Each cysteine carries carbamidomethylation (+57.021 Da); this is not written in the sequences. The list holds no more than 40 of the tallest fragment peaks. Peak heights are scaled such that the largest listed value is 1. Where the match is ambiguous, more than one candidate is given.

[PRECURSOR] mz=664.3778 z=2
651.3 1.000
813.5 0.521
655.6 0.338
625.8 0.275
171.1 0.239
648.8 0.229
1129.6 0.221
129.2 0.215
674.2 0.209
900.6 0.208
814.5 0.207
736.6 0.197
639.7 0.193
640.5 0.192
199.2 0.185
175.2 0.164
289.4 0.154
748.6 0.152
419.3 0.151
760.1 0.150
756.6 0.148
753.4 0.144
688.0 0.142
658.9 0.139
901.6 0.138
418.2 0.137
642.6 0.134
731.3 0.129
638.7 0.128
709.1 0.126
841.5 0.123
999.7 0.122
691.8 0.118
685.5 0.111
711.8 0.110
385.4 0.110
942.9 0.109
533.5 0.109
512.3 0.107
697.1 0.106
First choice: QTVVFLQSHIR, probability 0.99
Modified residues: none
Precursor mass error: +0.2 ppm
Backbone bonds with an ion: 5 of 10
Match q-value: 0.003
Protein match: Myosin F (TGME49_278870, A0A125YRU2)
Species: Toxoplasma gondii
Measured neutral mass: 1326.741 Da
Order not shown by the fragments: Q1-V3, L6-Q7, S8-I10
Ions assigned: 175.2 = y1; 512.3 = y4; 753.4 = y6; 900.6 = y7; 999.7 = y8; 655.6 = parent-18^2; 901.6 = y7 13C

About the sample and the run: The material is from Toxoplasma gondii. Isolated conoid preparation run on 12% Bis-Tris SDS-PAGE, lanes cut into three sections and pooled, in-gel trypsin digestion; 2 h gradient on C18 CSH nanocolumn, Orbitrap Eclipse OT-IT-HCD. Protein digestion was performed with trypsin. Measured on Orbitrap Eclipse. The fragment scans are low resolution (about ±0.5 m/z).